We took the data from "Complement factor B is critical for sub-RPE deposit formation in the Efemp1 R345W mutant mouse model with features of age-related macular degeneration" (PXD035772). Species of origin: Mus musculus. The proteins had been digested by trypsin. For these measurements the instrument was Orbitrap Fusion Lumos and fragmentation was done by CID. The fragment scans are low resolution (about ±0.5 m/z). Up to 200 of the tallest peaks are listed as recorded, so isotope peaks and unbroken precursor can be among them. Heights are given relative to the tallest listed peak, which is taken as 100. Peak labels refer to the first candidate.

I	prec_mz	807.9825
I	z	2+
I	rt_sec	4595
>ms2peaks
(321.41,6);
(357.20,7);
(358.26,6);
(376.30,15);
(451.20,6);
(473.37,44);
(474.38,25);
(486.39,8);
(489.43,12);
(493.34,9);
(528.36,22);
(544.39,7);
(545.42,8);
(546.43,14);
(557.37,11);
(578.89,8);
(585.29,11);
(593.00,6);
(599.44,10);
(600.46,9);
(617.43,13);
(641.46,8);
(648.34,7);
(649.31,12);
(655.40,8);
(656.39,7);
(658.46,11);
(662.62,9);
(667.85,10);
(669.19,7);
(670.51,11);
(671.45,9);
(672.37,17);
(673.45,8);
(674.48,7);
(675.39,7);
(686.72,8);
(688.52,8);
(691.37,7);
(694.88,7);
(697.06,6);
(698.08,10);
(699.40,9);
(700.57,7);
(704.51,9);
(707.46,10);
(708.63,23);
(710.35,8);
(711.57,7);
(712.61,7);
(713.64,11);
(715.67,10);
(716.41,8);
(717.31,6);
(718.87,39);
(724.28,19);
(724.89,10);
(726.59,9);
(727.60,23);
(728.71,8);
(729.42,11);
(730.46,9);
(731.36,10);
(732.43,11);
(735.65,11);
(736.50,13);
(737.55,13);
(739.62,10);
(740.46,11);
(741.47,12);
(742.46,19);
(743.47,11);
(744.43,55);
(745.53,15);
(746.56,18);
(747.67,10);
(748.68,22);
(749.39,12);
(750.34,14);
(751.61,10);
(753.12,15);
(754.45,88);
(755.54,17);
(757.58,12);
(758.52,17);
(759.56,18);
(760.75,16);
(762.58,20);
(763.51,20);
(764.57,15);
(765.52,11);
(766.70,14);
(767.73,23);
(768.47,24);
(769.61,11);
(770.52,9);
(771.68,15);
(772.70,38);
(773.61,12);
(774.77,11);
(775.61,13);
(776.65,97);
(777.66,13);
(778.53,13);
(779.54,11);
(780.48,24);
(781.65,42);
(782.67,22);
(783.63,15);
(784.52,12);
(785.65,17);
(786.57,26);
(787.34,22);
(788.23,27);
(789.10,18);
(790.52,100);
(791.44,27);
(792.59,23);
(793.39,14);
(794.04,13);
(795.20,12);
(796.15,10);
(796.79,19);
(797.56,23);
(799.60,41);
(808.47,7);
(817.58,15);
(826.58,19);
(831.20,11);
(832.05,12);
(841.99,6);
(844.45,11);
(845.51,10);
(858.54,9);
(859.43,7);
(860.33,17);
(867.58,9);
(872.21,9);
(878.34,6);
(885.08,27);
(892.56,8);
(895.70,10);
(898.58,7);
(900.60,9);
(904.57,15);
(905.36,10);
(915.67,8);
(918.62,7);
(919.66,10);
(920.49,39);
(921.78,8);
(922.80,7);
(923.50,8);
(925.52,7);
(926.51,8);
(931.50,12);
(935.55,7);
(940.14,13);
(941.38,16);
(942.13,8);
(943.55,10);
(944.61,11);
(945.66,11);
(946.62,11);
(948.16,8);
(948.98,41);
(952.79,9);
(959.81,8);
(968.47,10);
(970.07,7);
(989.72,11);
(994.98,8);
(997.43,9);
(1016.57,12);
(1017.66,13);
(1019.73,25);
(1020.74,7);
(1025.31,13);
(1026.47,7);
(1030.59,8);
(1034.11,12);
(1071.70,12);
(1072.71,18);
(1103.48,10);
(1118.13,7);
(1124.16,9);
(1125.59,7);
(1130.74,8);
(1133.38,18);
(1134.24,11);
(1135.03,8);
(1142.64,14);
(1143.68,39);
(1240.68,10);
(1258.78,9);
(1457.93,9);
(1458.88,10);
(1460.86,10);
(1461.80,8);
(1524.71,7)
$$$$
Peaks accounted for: 376.30 y1 +K[TMT6plex] | 473.37 y2 +P | 544.39 y3 +A | 672.37 y4 +Q | 858.54 y6 +SV | 945.66 y7 +S | 1016.57 y8 +A | 486.39 b2 +[TMT6plex]-QQ | 599.44 b3 +L | 670.51 b4 +A | 757.58 b5 +S | 844.45 b6 +S | 943.55 b7 +V | 1071.70 b8 +Q | 1142.64 b9 +A | 655.40 y4-NH3 | 925.52 b7-H2O | 926.51 b7-NH3 | 1125.59 b9-NH3 | 673.45 y4 M+1 | 859.43 y6 M+1
What it could be:
#1 [TMT6plex]-QQLASSVQAPK[TMT6plex] [very likely, 85%]
#2 something else [long shot, 15%]
Chemical formula: C65[13C]8H125N17[15N]2O21
Error: -0.1 ppm
Matched intensity: 9%
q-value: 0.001
Source protein: RNA-binding protein 28 (Rbm28, Q8CGC6)
Species: Mus musculus
Precursor neutral mass: 1613.950 Da
Order not shown by the fragments: Q1-Q2